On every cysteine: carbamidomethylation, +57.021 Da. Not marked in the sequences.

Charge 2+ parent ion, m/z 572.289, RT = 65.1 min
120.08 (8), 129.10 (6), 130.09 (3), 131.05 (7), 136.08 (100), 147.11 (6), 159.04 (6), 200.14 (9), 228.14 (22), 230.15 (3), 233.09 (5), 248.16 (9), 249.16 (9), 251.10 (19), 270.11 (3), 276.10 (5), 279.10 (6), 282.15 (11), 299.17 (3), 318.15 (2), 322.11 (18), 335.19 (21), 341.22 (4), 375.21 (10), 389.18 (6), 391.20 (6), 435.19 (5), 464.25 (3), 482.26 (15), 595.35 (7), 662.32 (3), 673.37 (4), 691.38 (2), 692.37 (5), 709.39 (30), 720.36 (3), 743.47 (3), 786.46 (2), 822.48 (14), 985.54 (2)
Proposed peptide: [Carbamyl]-DYINLFSTK
Match probability: 99%
Also possible: nothing close
Chemical formula: C52H78N12O17 | Calculated monoisotopic mass: 1142.5608 Da | Protein's organism: Homo sapiens | Precursor neutral mass: 1142.563 Da | Order not shown by the fragments: none
Fragment matches: y1 (147.11) | y2 (248.16) | y3 (335.19) | y4 (482.26) | y5 (595.35) | y6 (709.39) | y7 (822.48) | y8 (985.54) | b1 (159.04) | b2 (322.11) | b3 (435.19) | b5 (662.32) | y1-H2O (129.10) | y1-NH3 (130.09) | y2-H2O (230.15) | y4-H2O (464.25) | y6-H2O (691.38) | y6-NH3 (692.37) | a1 (131.05) | internal IN-CO (200.14) | internal IN (228.14) | internal INL (341.22) | internal NLF (375.21) | internal YIN (391.20) | imm(F) (120.08) | imm(Y) (136.08)

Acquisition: The sample under study is from Homo sapiens. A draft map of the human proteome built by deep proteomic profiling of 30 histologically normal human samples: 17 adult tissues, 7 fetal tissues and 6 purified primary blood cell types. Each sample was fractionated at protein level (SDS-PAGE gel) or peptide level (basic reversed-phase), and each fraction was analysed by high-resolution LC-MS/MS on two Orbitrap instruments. Conditions of this sample: clinical group: histologically normal; time: adult; material: heart; extract: basic reversed-phase peptide fractionation; method: basic reversed-phase fractionation, LTQ Orbitrap Velos; fraction: 19. The digesting enzyme was trypsin. Fragmentation by HCD.